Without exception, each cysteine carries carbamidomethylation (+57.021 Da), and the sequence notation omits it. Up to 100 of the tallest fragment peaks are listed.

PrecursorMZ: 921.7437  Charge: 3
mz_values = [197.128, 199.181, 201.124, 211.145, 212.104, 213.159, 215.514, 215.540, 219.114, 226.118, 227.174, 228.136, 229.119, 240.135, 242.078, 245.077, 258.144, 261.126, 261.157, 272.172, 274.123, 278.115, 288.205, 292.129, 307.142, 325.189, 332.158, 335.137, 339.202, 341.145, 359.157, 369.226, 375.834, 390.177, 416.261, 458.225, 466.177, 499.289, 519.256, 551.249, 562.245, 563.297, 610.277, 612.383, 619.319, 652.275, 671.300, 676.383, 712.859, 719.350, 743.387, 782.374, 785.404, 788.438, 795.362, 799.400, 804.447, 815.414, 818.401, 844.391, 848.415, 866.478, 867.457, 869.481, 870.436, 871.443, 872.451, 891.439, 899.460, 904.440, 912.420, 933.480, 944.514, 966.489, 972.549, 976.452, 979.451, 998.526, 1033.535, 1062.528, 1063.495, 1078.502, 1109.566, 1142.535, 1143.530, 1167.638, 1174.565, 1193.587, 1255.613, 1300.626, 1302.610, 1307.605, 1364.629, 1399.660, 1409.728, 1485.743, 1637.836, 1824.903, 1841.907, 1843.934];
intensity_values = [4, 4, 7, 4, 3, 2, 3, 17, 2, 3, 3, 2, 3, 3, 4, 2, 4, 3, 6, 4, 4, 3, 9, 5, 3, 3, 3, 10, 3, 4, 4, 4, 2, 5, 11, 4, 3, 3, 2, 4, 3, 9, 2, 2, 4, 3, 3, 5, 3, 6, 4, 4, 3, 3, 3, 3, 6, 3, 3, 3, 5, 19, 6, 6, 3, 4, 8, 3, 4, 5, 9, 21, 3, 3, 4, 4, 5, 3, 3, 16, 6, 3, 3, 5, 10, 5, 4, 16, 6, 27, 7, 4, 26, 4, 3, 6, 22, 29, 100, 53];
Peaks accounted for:
288.21 y2 +LR
416.26 y3 +Q
563.30 y4 +M(+15.99)
676.38 y5 +L
804.45 y6 +Q
933.48 y7 +E
1062.53 y8 +E
1193.59 y9 +M
1307.61 y10 +N
1364.63 y11 +G
335.14 b3 +YGN
466.18 b4 +M
612.38 y5-CH4SO
869.48 y7-CH4SO
998.53 y8-CH4SO
307.14 a3
Best hit: YGNMLNGYQMQVGNMEEQLM(+15.99)QLR
Match confidence: 99%
Other contenders: none in contention
Mods: oxidation on M20
Calculated mass: 2762.2285 Da
Precursor mass error: -6.9 ppm
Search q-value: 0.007
Species: Danio rerio
Observed mass: 2762.209 Da

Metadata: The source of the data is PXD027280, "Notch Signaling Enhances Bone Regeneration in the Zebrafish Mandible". Sample organism: Danio rerio. Sample conditions: material: regenerating mandible tissue. Peptides were generated by digestion with trypsin. Which instrument? Q Exactive HF. Charge deconvolution was applied to those fragments whose charge was readable.